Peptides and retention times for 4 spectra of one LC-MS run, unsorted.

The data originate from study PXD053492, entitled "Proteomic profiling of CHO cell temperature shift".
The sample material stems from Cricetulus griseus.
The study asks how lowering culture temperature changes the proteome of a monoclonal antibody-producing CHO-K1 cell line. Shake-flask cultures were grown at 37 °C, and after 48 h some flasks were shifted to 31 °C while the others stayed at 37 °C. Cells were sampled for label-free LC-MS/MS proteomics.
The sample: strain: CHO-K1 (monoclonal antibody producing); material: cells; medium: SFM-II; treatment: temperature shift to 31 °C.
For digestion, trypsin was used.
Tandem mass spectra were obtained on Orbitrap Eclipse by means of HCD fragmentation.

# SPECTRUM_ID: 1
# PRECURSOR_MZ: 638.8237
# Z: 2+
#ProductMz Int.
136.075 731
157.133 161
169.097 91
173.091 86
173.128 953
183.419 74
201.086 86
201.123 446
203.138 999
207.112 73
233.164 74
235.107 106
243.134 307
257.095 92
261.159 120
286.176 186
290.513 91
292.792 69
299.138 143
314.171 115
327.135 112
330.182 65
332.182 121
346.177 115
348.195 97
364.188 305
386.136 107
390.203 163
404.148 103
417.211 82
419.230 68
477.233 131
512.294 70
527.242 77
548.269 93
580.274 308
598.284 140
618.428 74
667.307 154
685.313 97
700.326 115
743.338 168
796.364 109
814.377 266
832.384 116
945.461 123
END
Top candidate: SLYYASFLEAL
Estimated confidence: 99%
Identified fragments: {"203.138": "y2", "332.182": "y3", "201.123": "b2", "364.188": "b3", "527.242": "b4", "598.284": "b5", "685.313": "b6", "832.384": "b7", "945.461": "b8", "314.171": "y3-H2O", "346.177": "b3-H2O", "580.274": "b5-H2O", "667.307": "b6-H2O", "814.377": "b7-H2O", "173.128": "a2", "173.091": "internal EA-CO", "201.086": "internal EA", "207.112": "internal YA-CO", "233.164": "internal FL-CO", "235.107": "internal YA", "243.134": "internal LE", "261.159": "internal FL", "299.138": "internal YY-CO", "327.135": "internal YY", "390.203": "internal FLE", "419.230": "internal ASFL", "477.233": "internal SFLE", "136.075": "immonium Y"}
Retention time: 137.9 min

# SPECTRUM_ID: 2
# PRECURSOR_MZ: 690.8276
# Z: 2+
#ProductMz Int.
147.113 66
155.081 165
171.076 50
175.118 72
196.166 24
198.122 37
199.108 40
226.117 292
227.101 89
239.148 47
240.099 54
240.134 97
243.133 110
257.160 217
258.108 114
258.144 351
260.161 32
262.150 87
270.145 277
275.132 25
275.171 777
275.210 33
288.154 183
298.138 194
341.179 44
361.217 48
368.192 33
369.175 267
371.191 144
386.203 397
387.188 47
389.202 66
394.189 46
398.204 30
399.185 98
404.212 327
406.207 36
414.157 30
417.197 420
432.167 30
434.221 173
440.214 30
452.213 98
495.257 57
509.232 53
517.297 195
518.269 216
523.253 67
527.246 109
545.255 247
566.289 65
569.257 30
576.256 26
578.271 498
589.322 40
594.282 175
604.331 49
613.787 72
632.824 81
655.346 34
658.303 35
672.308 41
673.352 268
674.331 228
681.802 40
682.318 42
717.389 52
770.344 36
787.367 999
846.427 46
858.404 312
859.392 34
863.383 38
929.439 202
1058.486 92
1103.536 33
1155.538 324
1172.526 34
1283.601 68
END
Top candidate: PGAPEAAPGDGAGASR
Estimated confidence: 99%
Identified fragments: {"175.118": "y1", "262.150": "y2", "518.269": "y6", "787.367": "y9", "394.189": "y9++", "858.404": "y10", "929.439": "y11", "1058.486": "y12", "1155.538": "y13", "578.271": "y13++", "613.787": "y14++", "1283.601": "y15", "155.081": "b2", "226.117": "b3", "452.213": "b5", "523.253": "b6", "594.282": "b7", "863.383": "b10", "672.308": "y8-H2O", "770.344": "y9-NH3", "569.257": "y13-H2O++", "198.122": "a3", "495.257": "a6", "566.289": "a7", "682.318": "precursor-NH3++", "240.134": "internal AAP", "298.138": "internal APE", "369.175": "internal APEA"}
Retention time: 31.4 min

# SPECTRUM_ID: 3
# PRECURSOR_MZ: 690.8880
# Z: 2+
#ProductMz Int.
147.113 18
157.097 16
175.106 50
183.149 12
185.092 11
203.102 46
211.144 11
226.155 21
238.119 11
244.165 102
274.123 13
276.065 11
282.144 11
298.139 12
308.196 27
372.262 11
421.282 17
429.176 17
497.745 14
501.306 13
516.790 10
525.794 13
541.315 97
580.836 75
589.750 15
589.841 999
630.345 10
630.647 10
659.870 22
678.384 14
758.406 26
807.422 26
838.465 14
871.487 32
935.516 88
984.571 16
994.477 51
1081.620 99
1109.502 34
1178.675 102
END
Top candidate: TTPPIIQEEKPK
Estimated confidence: 99%
Identified fragments: {"147.113": "y1", "244.165": "y2", "372.262": "y3", "501.306": "y4", "630.345": "y5", "758.406": "y6", "871.487": "y7", "984.571": "y8", "1081.620": "y9", "541.315": "y9++", "1178.675": "y10", "589.841": "y10++", "203.102": "b2", "226.155": "y2-H2O", "580.836": "y10-H2O++", "185.092": "b2-H2O", "282.144": "b3-H2O", "175.106": "a2", "183.149": "internal PI-CO", "211.144": "internal PI", "308.196": "internal PPI", "421.282": "internal PPII", "678.384": "internal PPIIQE"}
Retention time: 47.3 min

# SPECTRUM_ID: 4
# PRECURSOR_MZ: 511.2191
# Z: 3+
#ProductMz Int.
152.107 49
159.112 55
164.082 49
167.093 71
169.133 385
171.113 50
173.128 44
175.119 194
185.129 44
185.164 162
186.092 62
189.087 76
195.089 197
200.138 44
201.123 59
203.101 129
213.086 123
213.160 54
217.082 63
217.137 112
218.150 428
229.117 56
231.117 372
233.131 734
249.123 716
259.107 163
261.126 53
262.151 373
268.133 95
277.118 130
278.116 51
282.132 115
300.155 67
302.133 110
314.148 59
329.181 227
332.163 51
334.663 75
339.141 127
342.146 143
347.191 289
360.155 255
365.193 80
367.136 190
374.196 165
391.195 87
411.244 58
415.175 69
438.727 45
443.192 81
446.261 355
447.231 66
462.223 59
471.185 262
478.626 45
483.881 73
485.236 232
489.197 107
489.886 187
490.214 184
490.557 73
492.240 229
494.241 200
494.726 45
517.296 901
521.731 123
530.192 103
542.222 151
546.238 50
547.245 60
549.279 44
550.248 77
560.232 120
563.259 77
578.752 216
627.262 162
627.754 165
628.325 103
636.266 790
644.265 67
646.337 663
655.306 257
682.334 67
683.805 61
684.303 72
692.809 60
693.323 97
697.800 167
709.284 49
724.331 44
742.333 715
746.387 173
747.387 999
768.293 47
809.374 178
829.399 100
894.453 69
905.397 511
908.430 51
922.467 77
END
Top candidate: M(ox)IN(deam)GGHYSYTESR
Estimated confidence: 99%
Identified fragments: {"175.119": "y1", "262.151": "y2", "391.195": "y3", "492.240": "y4", "655.306": "y5", "742.333": "y6", "905.397": "y7", "521.731": "y8++", "550.248": "y9++", "578.752": "y10++", "636.266": "y11++", "692.809": "y12++", "261.126": "b2", "724.331": "y6-H2O", "627.754": "y11-NH3++", "683.805": "y12-H2O++", "563.259": "b6-CH4SO", "233.131": "a2", "489.886": "precursor-CH4SO+++", "367.136": "internal N(deam)GGH", "684.303": "y12-H2O++ 13C"}
Retention time: 43.0 min